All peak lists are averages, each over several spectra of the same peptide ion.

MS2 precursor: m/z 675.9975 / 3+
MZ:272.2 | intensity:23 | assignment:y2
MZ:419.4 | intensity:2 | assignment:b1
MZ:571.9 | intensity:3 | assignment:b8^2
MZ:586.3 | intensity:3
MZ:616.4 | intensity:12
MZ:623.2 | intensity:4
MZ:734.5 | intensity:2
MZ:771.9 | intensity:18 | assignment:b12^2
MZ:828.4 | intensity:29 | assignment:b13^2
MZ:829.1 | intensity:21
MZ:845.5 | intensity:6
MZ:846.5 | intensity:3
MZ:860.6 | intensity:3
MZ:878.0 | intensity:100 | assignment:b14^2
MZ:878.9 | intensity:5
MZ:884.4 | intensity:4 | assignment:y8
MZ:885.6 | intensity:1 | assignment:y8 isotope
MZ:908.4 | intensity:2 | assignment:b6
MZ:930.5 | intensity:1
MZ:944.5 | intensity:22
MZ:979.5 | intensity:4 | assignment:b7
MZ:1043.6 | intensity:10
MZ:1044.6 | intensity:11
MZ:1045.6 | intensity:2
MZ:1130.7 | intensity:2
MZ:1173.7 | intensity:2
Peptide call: (+304.21)-NSTGDEAYNDNGLVPR, 90%
Modified residues: an iTRAQ 8-plex tag on the N-terminus
Molecular formula: C77[13C]7H132N25[15N]O32
Monoisotopic mass: 2024.9706 Da
Protein: Delta-aminolevulinic acid dehydratase 1, chloroplastic (HEMB1, Q9SFH9)
Position in protein: 188-203
Order taken from the database: S2-E6, N9-G12, P15-R16

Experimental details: The sample was sourced from Arabidopsis thaliana. The technique used to fragment the peptides was CID. The fragment scans are low resolution (about ±0.5 m/z).